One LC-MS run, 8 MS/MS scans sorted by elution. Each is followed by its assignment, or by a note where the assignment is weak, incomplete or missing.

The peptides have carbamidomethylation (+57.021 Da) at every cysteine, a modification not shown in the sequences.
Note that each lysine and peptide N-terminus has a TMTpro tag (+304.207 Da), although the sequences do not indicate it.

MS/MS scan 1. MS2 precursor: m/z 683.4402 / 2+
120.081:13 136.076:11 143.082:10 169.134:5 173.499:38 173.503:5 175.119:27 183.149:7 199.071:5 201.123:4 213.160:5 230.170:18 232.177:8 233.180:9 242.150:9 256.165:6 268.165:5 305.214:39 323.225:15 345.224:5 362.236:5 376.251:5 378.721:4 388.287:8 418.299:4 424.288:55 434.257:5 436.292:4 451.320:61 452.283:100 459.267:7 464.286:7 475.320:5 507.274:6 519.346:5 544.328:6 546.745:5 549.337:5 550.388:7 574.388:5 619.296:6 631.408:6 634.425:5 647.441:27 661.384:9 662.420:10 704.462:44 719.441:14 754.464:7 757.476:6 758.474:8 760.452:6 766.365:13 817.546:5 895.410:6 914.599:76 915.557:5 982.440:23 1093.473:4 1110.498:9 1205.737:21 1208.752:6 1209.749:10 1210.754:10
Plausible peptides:
1. FPLGPVK (confident, 99%)
Modified residues: only the fixed ones; Bond coverage: 6 of 6; Neutral mass: 1364.866 Da
Marked peaks:
120.081 13 imm F
136.076 11 n/a
143.082 10 n/a
169.134 5 n/a
173.499 38 n/a
173.503 5 n/a
175.119 27 n/a
183.149 7 n/a
199.071 5 n/a
201.123 4 n/a
213.160 5 n/a
230.170 18 n/a
232.177 8 n/a
233.180 9 n/a
242.150 9 n/a
256.165 6 n/a
268.165 5 internal PLG
305.214 39 intact tag
323.225 15 n/a
345.224 5 n/a
362.236 5 n/a
376.251 5 n/a
378.721 4 n/a
388.287 8 n/a
418.299 4 n/a
424.288 55 a_1
434.257 5 n/a
436.292 4 n/a
451.320 61 y_1
452.283 100 b_1
459.267 7 n/a
464.286 7 internal PLGPV
475.320 5 n/a
507.274 6 n/a
519.346 5 n/a
544.328 6 n/a
546.745 5 n/a
549.337 5 b_2
550.388 7 y_2
574.388 5 n/a
619.296 6 n/a
631.408 6 n/a
634.425 5 a_3
647.441 27 y_3
661.384 9 n/a
662.420 10 b_3
704.462 44 y_4
719.441 14 b_4
754.464 7 n/a
757.476 6 n/a
758.474 8 n/a
760.452 6 n/a
766.365 13 n/a
817.546 5 y_5
895.410 6 n/a
914.599 76 y_6
915.557 5 b_6
982.440 23 n/a
1093.473 4 n/a
1110.498 9 n/a
1205.737 21 n/a
1208.752 6 n/a
1209.749 10 n/a
1210.754 10 n/a

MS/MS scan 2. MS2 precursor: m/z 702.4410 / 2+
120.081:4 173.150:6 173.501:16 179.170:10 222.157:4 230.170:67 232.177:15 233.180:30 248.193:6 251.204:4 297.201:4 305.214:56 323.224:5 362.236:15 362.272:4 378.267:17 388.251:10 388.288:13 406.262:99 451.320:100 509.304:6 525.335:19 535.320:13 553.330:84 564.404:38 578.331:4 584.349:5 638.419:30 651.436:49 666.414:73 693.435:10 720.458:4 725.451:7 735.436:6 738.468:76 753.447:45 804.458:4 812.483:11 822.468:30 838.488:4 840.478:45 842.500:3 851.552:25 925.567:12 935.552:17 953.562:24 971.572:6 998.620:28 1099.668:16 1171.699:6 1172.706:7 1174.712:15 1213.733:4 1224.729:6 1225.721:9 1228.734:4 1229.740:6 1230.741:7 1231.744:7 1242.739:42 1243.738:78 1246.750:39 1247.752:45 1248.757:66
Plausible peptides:
1. TFLSSLK (confident, 99%)
Modified residues: only the fixed ones; Bond coverage: 6 of 6; Neutral mass: 1402.867 Da
Marked peaks:
120.081 4 imm F
173.150 6 n/a
173.501 16 n/a
179.170 10 n/a
222.157 4 n/a
230.170 67 n/a
232.177 15 n/a
233.180 30 n/a
248.193 6 n/a
251.204 4 n/a
297.201 4 n/a
305.214 56 intact tag
323.224 5 n/a
362.236 15 n/a
362.272 4 n/a
378.267 17 a_1
388.251 10 n/a
388.288 13 n/a
406.262 99 b_1
451.320 100 y_1
509.304 6 n/a
525.335 19 a_2
535.320 13 b_2-18
553.330 84 b_2
564.404 38 y_2
578.331 4 n/a
584.349 5 n/a
638.419 30 a_3
651.436 49 y_3
666.414 73 b_3
693.435 10 parent-18(2+)
720.458 4 y_4-18
725.451 7 a_4
735.436 6 b_4-18
738.468 76 y_4
753.447 45 b_4
804.458 4 n/a
812.483 11 a_5
822.468 30 b_5-18
838.488 4 n/a
840.478 45 b_5
842.500 3 n/a
851.552 25 y_5
925.567 12 a_6
935.552 17 b_6-18
953.562 24 b_6
971.572 6 n/a
998.620 28 y_6
1099.668 16 n/a
1171.699 6 n/a
1172.706 7 n/a
1174.712 15 n/a
1213.733 4 n/a
1224.729 6 n/a
1225.721 9 n/a
1228.734 4 n/a
1229.740 6 n/a
1230.741 7 n/a
1231.744 7 n/a
1242.739 42 n/a
1243.738 78 n/a
1246.750 39 n/a
1247.752 45 n/a
1248.757 66 n/a

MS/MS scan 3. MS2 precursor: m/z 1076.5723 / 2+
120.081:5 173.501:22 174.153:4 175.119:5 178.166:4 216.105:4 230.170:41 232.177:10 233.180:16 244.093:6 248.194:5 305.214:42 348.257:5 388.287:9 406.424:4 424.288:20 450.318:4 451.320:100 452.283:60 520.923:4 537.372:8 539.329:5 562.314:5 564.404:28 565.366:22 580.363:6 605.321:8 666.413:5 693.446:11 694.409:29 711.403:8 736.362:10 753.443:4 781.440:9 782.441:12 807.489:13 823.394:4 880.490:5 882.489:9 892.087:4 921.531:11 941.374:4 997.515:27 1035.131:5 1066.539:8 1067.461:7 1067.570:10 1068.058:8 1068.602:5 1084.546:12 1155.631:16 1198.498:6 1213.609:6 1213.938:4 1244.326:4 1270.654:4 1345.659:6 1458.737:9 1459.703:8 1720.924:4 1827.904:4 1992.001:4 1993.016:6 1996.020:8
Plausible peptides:
1. FLESTDSFNNELK (confident, 99%)
Modified residues: only the fixed ones; Bond coverage: 12 of 12; Neutral mass: 2151.130 Da
Marked peaks:
120.081 5 imm F
173.501 22 n/a
174.153 4 n/a
175.119 5 n/a
178.166 4 n/a
216.105 4 n/a
230.170 41 n/a
232.177 10 n/a
233.180 16 n/a
244.093 6 internal NE
248.194 5 n/a
305.214 42 intact tag
348.257 5 n/a
388.287 9 n/a
406.424 4 n/a
424.288 20 a_1
450.318 4 n/a
451.320 100 y_1
452.283 60 b_1
520.923 4 n/a
537.372 8 a_2
539.329 5 n/a
562.314 5 n/a
564.404 28 y_2
565.366 22 b_2
580.363 6 n/a
605.321 8 n/a
666.413 5 a_3
693.446 11 y_3
694.409 29 b_3
711.403 8 n/a
736.362 10 n/a
753.443 4 a_4
781.440 9 b_4
782.441 12 n/a
807.489 13 y_4
823.394 4 n/a
880.490 5 n/a
882.489 9 b_5
892.087 4 n/a
921.531 11 y_5
941.374 4 n/a
997.515 27 b_6
1035.131 5 n/a
1066.539 8 b_7-18
1067.461 7 n/a
1067.570 10 parent-18(2+)
1068.058 8 parent-17(2+)
1068.602 5 y_6
1084.546 12 b_7
1155.631 16 y_7
1198.498 6 n/a
1213.609 6 b_8-18
1213.938 4 n/a
1244.326 4 n/a
1270.654 4 y_8
1345.659 6 b_9
1458.737 9 y_10
1459.703 8 b_10
1720.924 4 n/a
1827.904 4 n/a
1992.001 4 n/a
1993.016 6 n/a
1996.020 8 n/a

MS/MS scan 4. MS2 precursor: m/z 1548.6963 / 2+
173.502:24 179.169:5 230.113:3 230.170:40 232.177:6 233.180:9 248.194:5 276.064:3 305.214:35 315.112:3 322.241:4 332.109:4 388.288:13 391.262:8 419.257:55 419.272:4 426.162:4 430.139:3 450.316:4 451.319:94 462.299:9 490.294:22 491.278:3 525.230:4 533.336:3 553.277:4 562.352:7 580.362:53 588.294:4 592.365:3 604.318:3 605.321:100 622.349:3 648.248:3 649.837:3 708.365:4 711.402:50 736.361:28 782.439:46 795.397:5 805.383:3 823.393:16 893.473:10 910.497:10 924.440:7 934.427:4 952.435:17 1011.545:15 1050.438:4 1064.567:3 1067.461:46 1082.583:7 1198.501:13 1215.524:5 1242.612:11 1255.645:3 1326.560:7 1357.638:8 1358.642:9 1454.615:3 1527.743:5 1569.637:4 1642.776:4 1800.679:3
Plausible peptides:
1. NADMSEDMQQDAVDCATQAMEK (confident, 99%)
Modified residues: only the fixed ones; Bond coverage: 20 of 21; Neutral mass: 3095.378 Da
Marked peaks:
173.502 24 n/a
179.169 5 n/a
230.113 3 internal TQ
230.170 40 n/a
232.177 6 n/a
233.180 9 n/a
248.194 5 n/a
276.064 3 internal DC
305.214 35 intact tag
315.112 3 n/a
322.241 4 n/a
332.109 4 internal SED
388.288 13 n/a
391.262 8 a_1
419.257 55 b_1
419.272 4 n/a
426.162 4 n/a
430.139 3 n/a
450.316 4 n/a
451.319 94 y_1
462.299 9 a_2
490.294 22 b_2
491.278 3 n/a
525.230 4 n/a
533.336 3 n/a
553.277 4 n/a
562.352 7 y_2-18
580.362 53 y_2
588.294 4 b_3-17
592.365 3 n/a
604.318 3 n/a
605.321 100 b_3
622.349 3 n/a
648.248 3 n/a
649.837 3 n/a
708.365 4 a_4
711.402 50 y_3
736.361 28 b_4
782.439 46 y_4
795.397 5 a_5
805.383 3 b_5-18
823.393 16 b_5
893.473 10 y_5-17
910.497 10 y_5
924.440 7 a_6
934.427 4 b_6-18
952.435 17 b_6
1011.545 15 y_6
1050.438 4 b_7-17
1064.567 3 y_7-18
1067.461 46 b_7
1082.583 7 y_7
1198.501 13 b_8
1215.524 5 n/a
1242.612 11 y_8
1255.645 3 n/a
1326.560 7 b_9
1357.638 8 y_9
1358.642 9 y_9 M+1
1454.615 3 b_10
1527.743 5 y_11
1569.637 4 b_11
1642.776 4 y_12
1800.679 3 n/a

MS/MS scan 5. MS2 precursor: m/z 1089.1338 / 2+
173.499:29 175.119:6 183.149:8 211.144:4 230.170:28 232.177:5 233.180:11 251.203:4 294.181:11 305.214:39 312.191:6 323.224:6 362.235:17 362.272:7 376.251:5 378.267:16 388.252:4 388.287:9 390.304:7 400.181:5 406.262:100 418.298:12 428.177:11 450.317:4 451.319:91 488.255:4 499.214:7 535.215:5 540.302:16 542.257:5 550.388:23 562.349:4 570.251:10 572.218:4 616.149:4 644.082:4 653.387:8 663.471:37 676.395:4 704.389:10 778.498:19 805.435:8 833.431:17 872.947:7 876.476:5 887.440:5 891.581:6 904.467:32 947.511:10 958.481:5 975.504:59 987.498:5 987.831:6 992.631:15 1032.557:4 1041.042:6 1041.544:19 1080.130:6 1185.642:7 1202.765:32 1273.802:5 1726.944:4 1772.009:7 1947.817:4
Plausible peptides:
1. TPSNEAAPITIDLVK (confident, 99%)
Modified residues: only the fixed ones; Bond coverage: 11 of 14; Neutral mass: 2176.253 Da
Marked peaks:
173.499 29 n/a
175.119 6 n/a
183.149 8 internal PI-28
211.144 4 internal PI
230.170 28 n/a
232.177 5 n/a
233.180 11 n/a
251.203 4 n/a
294.181 11 internal PIT-18
305.214 39 intact tag
312.191 6 internal PIT
323.224 6 n/a
362.235 17 n/a
362.272 7 n/a
376.251 5 n/a
378.267 16 a_1
388.252 4 n/a
388.287 9 n/a
390.304 7 n/a
400.181 5 n/a
406.262 100 b_1
418.298 12 n/a
428.177 11 internal PSNE
450.317 4 n/a
451.319 91 y_1
488.255 4 n/a
499.214 7 internal PSNEA
535.215 5 n/a
540.302 16 internal PITID
542.257 5 n/a
550.388 23 y_2
562.349 4 a_3
570.251 10 internal PSNEAA
572.218 4 n/a
616.149 4 n/a
644.082 4 n/a
653.387 8 internal PITIDL
663.471 37 y_3
676.395 4 a_4
704.389 10 b_4
778.498 19 y_4
805.435 8 a_5
833.431 17 b_5
872.947 7 n/a
876.476 5 a_6
887.440 5 b_6-17
891.581 6 y_5
904.467 32 b_6
947.511 10 a_7
958.481 5 b_7-17
975.504 59 b_7
987.498 5 n/a
987.831 6 n/a
992.631 15 y_6
1032.557 4 n/a
1041.042 6 n/a
1041.544 19 n/a
1080.130 6 parent-18(2+)
1185.642 7 b_9
1202.765 32 y_8
1273.802 5 y_9
1726.944 4 b_14
1772.009 7 y_14
1947.817 4 n/a

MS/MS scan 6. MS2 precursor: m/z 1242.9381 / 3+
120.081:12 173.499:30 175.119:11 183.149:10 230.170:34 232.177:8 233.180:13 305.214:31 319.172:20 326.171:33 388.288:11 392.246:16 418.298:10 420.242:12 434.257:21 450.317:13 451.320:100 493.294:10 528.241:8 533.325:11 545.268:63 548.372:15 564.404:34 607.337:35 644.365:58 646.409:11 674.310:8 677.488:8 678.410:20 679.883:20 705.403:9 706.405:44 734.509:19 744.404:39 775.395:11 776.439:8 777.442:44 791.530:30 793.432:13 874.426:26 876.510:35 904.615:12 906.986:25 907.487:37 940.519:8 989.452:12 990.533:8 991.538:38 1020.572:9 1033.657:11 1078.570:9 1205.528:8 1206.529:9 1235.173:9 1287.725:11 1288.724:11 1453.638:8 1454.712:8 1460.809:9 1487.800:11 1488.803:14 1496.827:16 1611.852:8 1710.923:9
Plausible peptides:
1. DRIELLQDAEPLDFNAETFTDDSLEPESGR (fairly confident, 90%)
Modified residues: only the fixed ones; Bond coverage: 13 of 29; Neutral mass: 3725.792 Da
Marked peaks:
120.081 12 imm F
173.499 30 n/a
175.119 11 y_1
183.149 10 n/a
230.170 34 n/a
232.177 8 n/a
233.180 13 n/a
305.214 31 intact tag
319.172 20 y_3
326.171 33 internal PLD
388.288 11 n/a
392.246 16 a_1
418.298 10 n/a
420.242 12 b_1
434.257 21 n/a
450.317 13 n/a
451.320 100 n/a
493.294 10 n/a
528.241 8 y_5-17
533.325 11 n/a
545.268 63 y_5
548.372 15 n/a
564.404 34 n/a
607.337 35 n/a
644.365 58 b_8(2+)
646.409 11 n/a
674.310 8 y_6
677.488 8 n/a
678.410 20 n/a
679.883 20 b_9(2+)
705.403 9 n/a
706.405 44 n/a
734.509 19 n/a
744.404 39 b_10(2+)
775.395 11 n/a
776.439 8 n/a
777.442 44 n/a
791.530 30 n/a
793.432 13 n/a
874.426 26 y_8
876.510 35 n/a
904.615 12 n/a
906.986 25 b_13(2+)
907.487 37 b_13(2+) M+1
940.519 8 n/a
989.452 12 y_9
990.533 8 n/a
991.538 38 n/a
1020.572 9 n/a
1033.657 11 n/a
1078.570 9 n/a
1205.528 8 y_11
1206.529 9 y_11 M+1
1235.173 9 n/a
1287.725 11 b_8
1288.724 11 b_8 M+1
1453.638 8 y_13
1454.712 8 n/a
1460.809 9 n/a
1487.800 11 b_10
1488.803 14 b_10 M+1
1496.827 16 n/a
1611.852 8 n/a
1710.923 9 n/a

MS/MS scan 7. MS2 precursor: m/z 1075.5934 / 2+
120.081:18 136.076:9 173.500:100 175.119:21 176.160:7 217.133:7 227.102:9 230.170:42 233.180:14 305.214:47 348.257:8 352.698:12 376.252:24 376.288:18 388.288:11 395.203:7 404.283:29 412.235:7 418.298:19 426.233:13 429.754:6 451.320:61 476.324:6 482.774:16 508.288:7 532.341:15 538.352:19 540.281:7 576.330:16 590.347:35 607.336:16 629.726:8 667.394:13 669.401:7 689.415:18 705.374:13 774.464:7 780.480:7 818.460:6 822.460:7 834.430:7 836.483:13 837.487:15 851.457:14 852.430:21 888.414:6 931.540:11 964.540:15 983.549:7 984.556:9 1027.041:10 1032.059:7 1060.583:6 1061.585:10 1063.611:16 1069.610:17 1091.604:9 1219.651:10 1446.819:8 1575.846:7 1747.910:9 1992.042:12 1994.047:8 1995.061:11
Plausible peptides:
1. VGDELLEINNQILYGR (confident, 99%)
Modified residues: only the fixed ones; Bond coverage: 9 of 15; Neutral mass: 2149.172 Da
Marked peaks:
120.081 18 n/a
136.076 9 imm Y
173.500 100 n/a
175.119 21 y_1
176.160 7 n/a
217.133 7 n/a
227.102 9 n/a
230.170 42 n/a
233.180 14 n/a
305.214 47 intact tag
348.257 8 n/a
352.698 12 n/a
376.252 24 n/a
376.288 18 a_1
388.288 11 n/a
395.203 7 y_3
404.283 29 b_1
412.235 7 n/a
418.298 19 n/a
426.233 13 n/a
429.754 6 n/a
451.320 61 n/a
476.324 6 n/a
482.774 16 n/a
508.288 7 y_4
532.341 15 n/a
538.352 19 n/a
540.281 7 n/a
576.330 16 b_3
590.347 35 n/a
607.336 16 n/a
629.726 8 n/a
667.394 13 n/a
669.401 7 n/a
689.415 18 n/a
705.374 13 b_4
774.464 7 n/a
780.480 7 n/a
818.460 6 b_5
822.460 7 n/a
834.430 7 n/a
836.483 13 n/a
837.487 15 n/a
851.457 14 n/a
852.430 21 n/a
888.414 6 n/a
931.540 11 b_6
964.540 15 n/a
983.549 7 n/a
984.556 9 n/a
1027.041 10 n/a
1032.059 7 n/a
1060.583 6 b_7
1061.585 10 n/a
1063.611 16 n/a
1069.610 17 n/a
1091.604 9 n/a
1219.651 10 y_10
1446.819 8 n/a
1575.846 7 n/a
1747.910 9 n/a
1992.042 12 n/a
1994.047 8 n/a
1995.061 11 n/a

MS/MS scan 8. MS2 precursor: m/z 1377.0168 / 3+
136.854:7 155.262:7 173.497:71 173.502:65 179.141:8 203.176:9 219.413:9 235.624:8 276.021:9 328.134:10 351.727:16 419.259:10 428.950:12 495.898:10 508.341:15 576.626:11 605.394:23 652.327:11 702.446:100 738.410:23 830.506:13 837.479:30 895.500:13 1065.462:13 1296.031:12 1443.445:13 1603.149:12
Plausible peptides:
1. NYGVVGPDDLYDVYCYAEDLNGELFLGAPPGK (tentative, 60%)
2. something else (tentative, 40%)
Neutral mass: 4128.029 Da
Marked peaks:
136.854 7 n/a
155.262 7 n/a
173.497 71 n/a
173.502 65 n/a
179.141 8 n/a
203.176 9 n/a
219.413 9 n/a
235.624 8 n/a
276.021 9 n/a
328.134 10 n/a
351.727 16 y_4(2+)
419.259 10 b_1
428.950 12 n/a
495.898 10 n/a
508.341 15 y_2
576.626 11 n/a
605.394 23 y_3
652.327 11 n/a
702.446 100 y_4
738.410 23 b_4
830.506 13 y_6
837.479 30 b_5
895.500 13 n/a
1065.462 13 n/a
1296.031 12 n/a
1443.445 13 n/a
1603.149 12 n/a

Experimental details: Species of origin: Rattus norvegicus. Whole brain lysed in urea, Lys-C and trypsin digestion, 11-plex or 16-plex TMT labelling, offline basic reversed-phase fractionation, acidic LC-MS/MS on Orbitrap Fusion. Experimental condition: material: whole brain. The digesting enzyme was trypsin. Fragmentation: HCD; instrument: Orbitrap Fusion.